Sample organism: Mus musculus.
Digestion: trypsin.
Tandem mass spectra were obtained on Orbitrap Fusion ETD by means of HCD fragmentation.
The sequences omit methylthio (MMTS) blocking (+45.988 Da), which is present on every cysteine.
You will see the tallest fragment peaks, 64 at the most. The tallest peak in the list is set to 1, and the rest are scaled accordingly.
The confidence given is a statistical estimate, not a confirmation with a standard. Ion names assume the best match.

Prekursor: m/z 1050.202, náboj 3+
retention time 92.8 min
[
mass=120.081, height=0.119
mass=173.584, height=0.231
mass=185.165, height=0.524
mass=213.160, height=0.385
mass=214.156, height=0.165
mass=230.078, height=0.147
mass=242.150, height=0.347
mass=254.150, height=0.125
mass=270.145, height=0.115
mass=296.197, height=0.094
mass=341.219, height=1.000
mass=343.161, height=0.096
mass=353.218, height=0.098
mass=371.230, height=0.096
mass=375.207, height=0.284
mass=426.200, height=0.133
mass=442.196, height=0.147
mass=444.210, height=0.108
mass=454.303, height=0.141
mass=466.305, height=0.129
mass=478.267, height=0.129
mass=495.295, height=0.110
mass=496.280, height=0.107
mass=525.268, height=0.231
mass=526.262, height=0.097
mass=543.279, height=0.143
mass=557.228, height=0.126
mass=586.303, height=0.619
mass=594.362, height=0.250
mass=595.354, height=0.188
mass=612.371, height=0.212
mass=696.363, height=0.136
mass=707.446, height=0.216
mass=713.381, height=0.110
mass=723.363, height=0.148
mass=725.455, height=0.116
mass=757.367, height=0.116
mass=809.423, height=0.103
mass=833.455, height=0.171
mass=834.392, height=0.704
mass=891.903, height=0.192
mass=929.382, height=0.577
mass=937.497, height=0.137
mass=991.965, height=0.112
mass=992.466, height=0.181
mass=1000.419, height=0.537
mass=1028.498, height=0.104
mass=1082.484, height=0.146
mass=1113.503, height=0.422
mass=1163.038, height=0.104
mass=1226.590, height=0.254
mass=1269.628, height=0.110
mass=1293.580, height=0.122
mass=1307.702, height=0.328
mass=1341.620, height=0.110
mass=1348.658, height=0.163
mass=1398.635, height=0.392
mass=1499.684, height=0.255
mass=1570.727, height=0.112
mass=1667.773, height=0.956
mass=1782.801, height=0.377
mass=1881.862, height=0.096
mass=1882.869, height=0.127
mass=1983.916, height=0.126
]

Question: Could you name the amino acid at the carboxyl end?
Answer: Lysine, i.e. K.

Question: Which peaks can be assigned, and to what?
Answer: 341.219 is b3+; 1667.773 is y16+; 834.392 is y16++; 586.303 is y5+; 929.382 is y8+; 1000.419 is y9+; 185.165 is a2+; 1113.503 is y10+; 1398.635 is y13+; 213.160 is b2+; 1782.801 is y17+; 242.150 is IQ internal; 375.207 is y3+; 1499.684 is y14+; 1226.590 is y11+; 594.362 is b6-H2O+; 707.446 is b7-H2O+; 612.371 is b6+; 891.903 is y17++; 992.466 is y19++ iso1; 214.156 is IQ-CO internal; 723.363 is y6+; 442.196 is PATGD internal; 230.078 is DN internal; 454.303 is b4+; 1882.869 is y18+ iso1; 725.455 is b7+; 270.145 is PAT internal; 991.965 is y19++; 1570.727 is y15+; 1341.620 is y12+; 444.210 is DNLT internal; 1163.038 is y22++; 343.161 is DNL internal; 1881.862 is y18+; 371.230 is GTLV internal

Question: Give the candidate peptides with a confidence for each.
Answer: {"VIQLGTLVDNLTVDPATGDILAGCHPNPMK": "99%"}

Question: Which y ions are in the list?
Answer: y3, y5, y6, y8, y9, y10, y11, y12, y13, y14, y15, y16, y17, y18, y19 and y22.